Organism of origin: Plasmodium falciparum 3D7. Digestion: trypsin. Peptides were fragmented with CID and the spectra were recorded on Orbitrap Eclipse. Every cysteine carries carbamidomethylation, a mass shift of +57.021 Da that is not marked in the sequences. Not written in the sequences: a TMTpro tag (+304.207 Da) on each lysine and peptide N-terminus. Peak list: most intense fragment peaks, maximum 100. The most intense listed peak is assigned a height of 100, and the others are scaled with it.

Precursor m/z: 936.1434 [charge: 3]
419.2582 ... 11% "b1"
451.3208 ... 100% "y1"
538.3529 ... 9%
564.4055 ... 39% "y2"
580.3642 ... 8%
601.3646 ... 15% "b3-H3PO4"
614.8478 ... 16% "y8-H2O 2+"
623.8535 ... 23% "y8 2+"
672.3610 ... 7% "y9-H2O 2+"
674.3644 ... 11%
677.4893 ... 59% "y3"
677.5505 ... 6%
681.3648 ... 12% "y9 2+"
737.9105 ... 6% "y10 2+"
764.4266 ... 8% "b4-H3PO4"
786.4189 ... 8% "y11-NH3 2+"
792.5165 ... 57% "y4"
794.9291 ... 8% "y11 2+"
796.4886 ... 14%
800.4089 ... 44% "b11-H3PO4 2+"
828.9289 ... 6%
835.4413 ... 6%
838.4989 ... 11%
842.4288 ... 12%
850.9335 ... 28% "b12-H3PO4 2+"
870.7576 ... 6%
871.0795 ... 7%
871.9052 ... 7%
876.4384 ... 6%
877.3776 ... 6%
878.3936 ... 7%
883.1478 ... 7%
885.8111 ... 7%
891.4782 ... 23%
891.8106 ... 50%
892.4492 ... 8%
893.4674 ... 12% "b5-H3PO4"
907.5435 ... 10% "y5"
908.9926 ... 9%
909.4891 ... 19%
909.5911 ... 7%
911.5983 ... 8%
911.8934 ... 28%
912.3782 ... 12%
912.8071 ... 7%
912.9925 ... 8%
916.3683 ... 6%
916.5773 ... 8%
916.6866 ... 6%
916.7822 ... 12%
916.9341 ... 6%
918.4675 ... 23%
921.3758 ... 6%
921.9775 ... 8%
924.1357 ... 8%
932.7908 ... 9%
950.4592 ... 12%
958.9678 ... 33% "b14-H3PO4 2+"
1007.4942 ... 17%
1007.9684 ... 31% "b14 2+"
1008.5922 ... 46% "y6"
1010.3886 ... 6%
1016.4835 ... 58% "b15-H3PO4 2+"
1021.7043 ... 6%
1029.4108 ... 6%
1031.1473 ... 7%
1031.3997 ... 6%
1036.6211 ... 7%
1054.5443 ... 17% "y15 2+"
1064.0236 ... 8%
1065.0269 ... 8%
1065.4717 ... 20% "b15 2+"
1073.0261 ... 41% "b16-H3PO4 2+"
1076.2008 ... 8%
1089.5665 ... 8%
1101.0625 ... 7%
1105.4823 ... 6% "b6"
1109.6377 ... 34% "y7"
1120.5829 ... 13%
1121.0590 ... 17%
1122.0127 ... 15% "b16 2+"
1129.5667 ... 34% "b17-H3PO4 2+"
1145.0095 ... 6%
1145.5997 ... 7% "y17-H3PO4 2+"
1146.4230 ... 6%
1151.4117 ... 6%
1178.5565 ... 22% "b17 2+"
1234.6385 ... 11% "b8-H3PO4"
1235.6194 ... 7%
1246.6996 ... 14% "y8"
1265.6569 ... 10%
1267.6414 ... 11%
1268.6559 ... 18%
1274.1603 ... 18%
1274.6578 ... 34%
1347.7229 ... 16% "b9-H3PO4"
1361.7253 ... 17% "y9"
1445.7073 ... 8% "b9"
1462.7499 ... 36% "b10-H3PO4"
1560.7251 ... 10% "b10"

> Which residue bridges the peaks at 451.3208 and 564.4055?
Observed 113.0847, residue mass 113.0841, matched to leucine or isoleucine (L/I).

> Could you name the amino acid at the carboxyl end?
Residue: lysine (K).

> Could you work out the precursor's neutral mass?
Multiplying (m/z − 1.00728) by 3 gives a neutral mass of 2805.408 Da.

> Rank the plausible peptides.
NIS(+79.97)YENLNIDHTTDDLLK
Conf.: 99%
Lower-ranked matches: none

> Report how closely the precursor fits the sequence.
From the calculated m/z, 936.1434, an error of 0.0 ppm follows.

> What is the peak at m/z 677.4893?
m/z 677.4893 = y3; the last 3 residues (LLK), charge 1+.